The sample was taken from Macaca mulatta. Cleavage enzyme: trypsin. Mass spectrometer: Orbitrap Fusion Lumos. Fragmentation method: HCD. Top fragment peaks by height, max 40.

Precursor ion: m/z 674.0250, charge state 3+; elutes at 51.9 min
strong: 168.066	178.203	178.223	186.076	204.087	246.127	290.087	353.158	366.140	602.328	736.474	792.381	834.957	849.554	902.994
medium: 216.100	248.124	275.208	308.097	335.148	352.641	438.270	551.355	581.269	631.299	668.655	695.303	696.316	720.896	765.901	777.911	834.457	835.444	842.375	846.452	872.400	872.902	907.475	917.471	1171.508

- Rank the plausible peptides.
  SQHLDNFSNQIGKLYKK (prob. 99%)

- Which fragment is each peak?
  275.208 (y2+ +KK), 438.270 (y3+ +Y), 551.355 (y4+ +L), 736.474 (y6+ +GK), 849.554 (y7+ +I), 777.911 (y13++), 834.457 (y14++ +L), 902.994 (y15++ +H), 602.328 (y15+++), 216.100 (b2+ +SQ), 353.158 (b3+ +H), 581.269 (b5+ +LD), 695.303 (b6+ +N), 842.375 (b7+ +F), 1171.508 (b10+ +SNQ), 335.148 (b3-H2O+), 834.957 (y14++ iso1)